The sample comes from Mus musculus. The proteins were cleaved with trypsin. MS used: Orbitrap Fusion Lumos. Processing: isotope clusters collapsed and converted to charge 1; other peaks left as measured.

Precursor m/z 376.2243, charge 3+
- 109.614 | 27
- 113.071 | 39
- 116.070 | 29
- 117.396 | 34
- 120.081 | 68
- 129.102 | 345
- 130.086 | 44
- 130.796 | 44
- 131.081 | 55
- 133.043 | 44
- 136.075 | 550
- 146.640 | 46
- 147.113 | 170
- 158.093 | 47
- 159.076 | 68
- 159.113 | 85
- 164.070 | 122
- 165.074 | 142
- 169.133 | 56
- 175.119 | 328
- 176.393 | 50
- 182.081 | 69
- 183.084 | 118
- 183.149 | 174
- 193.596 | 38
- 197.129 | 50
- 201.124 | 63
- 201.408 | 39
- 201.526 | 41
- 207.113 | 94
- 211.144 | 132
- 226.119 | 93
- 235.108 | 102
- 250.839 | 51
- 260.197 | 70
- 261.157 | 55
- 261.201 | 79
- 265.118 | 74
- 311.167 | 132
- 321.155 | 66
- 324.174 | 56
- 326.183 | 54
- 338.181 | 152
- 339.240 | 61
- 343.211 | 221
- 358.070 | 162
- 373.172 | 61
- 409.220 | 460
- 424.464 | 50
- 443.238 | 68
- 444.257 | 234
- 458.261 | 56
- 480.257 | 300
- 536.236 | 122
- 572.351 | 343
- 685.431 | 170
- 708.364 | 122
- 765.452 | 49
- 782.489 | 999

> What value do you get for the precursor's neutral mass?
1125.651 Da, the result of (m/z minus 1.00728) times 3.

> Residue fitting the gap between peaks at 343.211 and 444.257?
gap=101.046; residue=threonine (T); residue mass=101.048

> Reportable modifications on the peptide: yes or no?
Nope.

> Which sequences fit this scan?
TGSVPLKTPAR (secure, 99%)

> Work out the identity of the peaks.
131.081 → a2+
158.093 → y1-NH3+
159.076 → b2+
175.119 → y1+
326.183 → y3-NH3+
339.240 → int(PLK)
343.211 → y3+
444.257 → y4+
572.351 → y5+
685.431 → y6+
782.489 → y7+

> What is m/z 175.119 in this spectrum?
m/z 175.119 is labelled y1+, which refers to the last residue (R), charge 1+.

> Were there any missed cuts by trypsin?
1, namely after K7.